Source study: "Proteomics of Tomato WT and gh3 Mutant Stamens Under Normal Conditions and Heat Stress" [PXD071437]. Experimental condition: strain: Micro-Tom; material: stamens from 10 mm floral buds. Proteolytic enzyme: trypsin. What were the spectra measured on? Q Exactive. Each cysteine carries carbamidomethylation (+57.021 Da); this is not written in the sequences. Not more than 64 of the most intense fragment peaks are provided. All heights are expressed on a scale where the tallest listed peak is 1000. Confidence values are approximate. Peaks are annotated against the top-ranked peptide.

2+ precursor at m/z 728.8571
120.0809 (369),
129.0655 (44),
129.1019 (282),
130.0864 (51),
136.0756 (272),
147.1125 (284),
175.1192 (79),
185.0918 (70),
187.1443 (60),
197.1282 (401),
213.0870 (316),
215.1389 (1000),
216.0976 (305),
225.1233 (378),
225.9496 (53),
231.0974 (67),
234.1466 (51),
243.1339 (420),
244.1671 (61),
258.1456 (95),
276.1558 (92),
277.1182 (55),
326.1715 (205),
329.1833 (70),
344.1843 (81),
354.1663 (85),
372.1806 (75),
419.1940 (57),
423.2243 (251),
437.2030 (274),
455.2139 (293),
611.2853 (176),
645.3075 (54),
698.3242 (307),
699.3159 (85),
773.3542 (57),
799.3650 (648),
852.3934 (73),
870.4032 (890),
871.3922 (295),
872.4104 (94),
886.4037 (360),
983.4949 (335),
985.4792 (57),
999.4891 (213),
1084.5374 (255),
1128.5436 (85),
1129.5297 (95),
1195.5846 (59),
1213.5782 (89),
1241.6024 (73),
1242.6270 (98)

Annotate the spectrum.
799.3650 (y7), 120.0809 (imm(F)), 886.4037 (y8), 216.0976 (b2), 136.0756 (imm(Y)), 999.4891 (y9), 1128.5436 (y10), 175.1192 (y1), 1241.6024 (y11), 329.1833 (b3)

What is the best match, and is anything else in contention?
1. SQLEISYFEGAGR: 0.90
Likely interfering peptide: ELETLATSGMFEK (2+), giving 147.1125 (y1), 243.1339 (b2), 276.1558 (y2), 423.2243 (y3), 611.2853 (y5), 870.4032 (y8), 1084.5374 (y10), 1213.5782 (y11)